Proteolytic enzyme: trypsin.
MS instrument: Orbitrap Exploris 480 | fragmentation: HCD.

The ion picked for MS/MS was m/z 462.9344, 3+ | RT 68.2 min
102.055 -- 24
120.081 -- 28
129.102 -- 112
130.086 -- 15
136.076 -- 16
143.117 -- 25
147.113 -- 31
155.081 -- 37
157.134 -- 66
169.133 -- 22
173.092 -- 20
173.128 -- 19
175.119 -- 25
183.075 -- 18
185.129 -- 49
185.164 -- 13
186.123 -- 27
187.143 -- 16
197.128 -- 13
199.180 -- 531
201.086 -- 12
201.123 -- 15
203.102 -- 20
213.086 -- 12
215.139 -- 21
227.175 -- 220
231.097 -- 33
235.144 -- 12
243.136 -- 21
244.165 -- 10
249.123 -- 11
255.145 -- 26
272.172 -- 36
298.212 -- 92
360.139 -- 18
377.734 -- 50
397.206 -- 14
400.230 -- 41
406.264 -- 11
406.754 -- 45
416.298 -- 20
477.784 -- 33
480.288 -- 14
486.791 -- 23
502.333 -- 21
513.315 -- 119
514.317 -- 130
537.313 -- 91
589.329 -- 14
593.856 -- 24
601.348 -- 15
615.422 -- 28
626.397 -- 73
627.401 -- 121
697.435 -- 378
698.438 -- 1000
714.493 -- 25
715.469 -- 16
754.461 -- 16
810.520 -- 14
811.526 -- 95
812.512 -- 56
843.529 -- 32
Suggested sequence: EALTEEVLNKIK
Posterior probability: 90%
PTMs: none; Formula: C61H107N15O21; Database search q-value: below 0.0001; From protein: L-glyceraldehyde 3-phosphate reductase (DWX27_13705, A0A3E4KWL0); Position in protein: 257-268; Protein's organism: Bacteroides intestinalis
Marked peaks: y1-H2O at 129.102 | y9++ at 537.313 | y8-H2O++ at 477.784 | y7 at 843.529 | y1 at 147.113 | y5 at 615.422 | y6 at 714.493 | a1 at 102.055 | y10++ at 593.856 | y8++ at 486.791 | y4 at 502.333 | a2 at 173.092 | b2-H2O at 183.075 | y1-NH3 at 130.086 | b4-H2O at 397.206 | b2 at 201.086
Another precursor seems to contribute: IIAILQPR (2+, m/z 462.31): y1 at 175.119 | b2 at 227.175 | y2 at 272.172 | b3 at 298.212 | y3 at 400.230 | y4 at 513.315 | y5 at 626.397 | y6 at 697.435 | y7 at 810.520